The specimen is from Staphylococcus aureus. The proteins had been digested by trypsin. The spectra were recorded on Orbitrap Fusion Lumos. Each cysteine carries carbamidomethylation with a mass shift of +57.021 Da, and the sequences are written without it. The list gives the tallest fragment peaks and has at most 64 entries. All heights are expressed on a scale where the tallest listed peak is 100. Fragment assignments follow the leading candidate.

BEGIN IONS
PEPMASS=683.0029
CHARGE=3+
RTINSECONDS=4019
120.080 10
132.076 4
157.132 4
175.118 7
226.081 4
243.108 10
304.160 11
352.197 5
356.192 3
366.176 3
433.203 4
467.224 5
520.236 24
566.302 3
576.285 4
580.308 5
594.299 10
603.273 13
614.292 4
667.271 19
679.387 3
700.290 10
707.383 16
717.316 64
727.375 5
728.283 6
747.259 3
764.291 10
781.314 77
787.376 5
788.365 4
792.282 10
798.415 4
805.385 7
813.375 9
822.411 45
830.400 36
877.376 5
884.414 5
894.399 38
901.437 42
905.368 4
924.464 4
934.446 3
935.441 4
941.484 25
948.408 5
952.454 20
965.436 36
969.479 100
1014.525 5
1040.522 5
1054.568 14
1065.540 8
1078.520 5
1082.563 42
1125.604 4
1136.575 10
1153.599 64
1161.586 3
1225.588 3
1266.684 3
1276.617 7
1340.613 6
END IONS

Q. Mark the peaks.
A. 175.118 y1 | 304.160 y2 | 433.203 y3 | 520.236 y4 | 667.271 y5 | 781.314 y6 | 894.399 y7 | 965.436 y8 | 1078.520 y9 | 1225.588 y10 | 1340.613 y11 | 243.108 b2 | 356.192 b3 | 594.299 b5 | 707.383 b6 | 822.411 b7 | 969.479 b8 | 1082.563 b9 | 1153.599 b10 | 1266.684 b11 | 603.273 y5-CH4SO | 717.316 y6-CH4SO | 764.291 y6-NH3 | 830.400 y7-CH4SO | 877.376 y7-NH3 | 901.437 y8-CH4SO | 948.408 y8-NH3 | 1014.525 y9-CH4SO | 1161.586 y10-CH4SO | 1276.617 y11-CH4SO | 787.376 y13-NH3++ | 226.081 b2-NH3 | 576.285 b5-H2O | 805.385 b7-NH3 | 952.454 b8-NH3 | 1065.540 b9-NH3 | 1136.575 b10-NH3 | 566.302 a5 | 679.387 a6 | 941.484 a8 | 1054.568 a9 | 1125.604 a10 | 352.197 int ITH | 366.176 int HID | 467.224 int THID | 120.080 imm(F)

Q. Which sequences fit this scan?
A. NQITHIDFLAINM[Oxidation]SEER, 99%

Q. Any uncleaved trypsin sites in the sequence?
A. No, none.